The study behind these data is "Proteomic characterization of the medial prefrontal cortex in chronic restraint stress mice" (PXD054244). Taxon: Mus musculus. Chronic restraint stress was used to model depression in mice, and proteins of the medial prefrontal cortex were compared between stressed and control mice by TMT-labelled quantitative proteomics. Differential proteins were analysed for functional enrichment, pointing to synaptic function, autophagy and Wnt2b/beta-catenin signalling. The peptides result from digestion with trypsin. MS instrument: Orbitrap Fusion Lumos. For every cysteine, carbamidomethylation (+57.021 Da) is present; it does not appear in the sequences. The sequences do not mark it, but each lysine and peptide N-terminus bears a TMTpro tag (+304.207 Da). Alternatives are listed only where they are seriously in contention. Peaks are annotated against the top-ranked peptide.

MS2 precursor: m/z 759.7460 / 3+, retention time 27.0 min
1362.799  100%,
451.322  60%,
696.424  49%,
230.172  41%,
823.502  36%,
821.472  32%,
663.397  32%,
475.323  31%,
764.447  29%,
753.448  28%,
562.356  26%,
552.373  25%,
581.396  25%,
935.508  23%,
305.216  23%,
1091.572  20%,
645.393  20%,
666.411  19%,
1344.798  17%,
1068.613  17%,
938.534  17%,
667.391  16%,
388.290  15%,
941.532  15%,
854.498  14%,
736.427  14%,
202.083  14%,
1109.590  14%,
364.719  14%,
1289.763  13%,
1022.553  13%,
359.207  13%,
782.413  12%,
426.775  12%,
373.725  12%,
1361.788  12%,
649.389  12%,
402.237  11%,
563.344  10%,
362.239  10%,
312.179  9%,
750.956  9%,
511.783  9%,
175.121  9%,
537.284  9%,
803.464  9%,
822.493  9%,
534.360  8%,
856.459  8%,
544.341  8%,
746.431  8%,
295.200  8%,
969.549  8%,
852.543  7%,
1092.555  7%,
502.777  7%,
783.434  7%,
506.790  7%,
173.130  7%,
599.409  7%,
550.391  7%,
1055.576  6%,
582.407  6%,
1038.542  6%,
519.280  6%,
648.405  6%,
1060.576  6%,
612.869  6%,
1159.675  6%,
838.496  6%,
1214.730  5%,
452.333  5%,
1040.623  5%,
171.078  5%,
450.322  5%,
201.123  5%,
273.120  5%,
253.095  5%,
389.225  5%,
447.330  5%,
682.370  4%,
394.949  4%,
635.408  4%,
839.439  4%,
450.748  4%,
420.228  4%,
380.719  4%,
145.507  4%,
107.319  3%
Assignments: internal-LS-CO = 173.130; internal-LS = 201.123; internal-NS = 202.083; internal-TGN = 273.120; tag ion = 305.216; b1 = 362.239; a2 = 447.330; y1 = 451.322; b2 = 475.323; y7-H2O++ = 519.280; a3 = 534.360; b3-H2O = 544.341; y2 = 552.373; b3 = 562.356; a4 = 635.408; b4-H2O = 645.393; y3-H2O = 648.405; y3-NH3 = 649.389; b4 = 663.397; y3 = 666.411; y4-NH3 = 736.427; b5-H2O = 746.431; y4 = 753.448; b5 = 764.447; b6-H2O = 803.464; b6 = 821.472; y5 = 854.498; b7 = 935.508; y6 = 941.532; b8 = 1022.553; y7-NH3 = 1038.542; y7 = 1055.576; b9-H2O = 1091.572; b9-NH3 = 1092.555; b9 = 1109.590
Suggested sequence: GLSTTGNSSLNSTSNTK
Probability correct: 99%
Formula: C81[13C]14H163N23[15N]4O36 | Calculated mass: 2276.2105 Da | Backbone bonds with an ion: 16 of 16 | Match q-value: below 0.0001 | Source protein: Zinc finger RNA-binding protein (Zfr, O88532)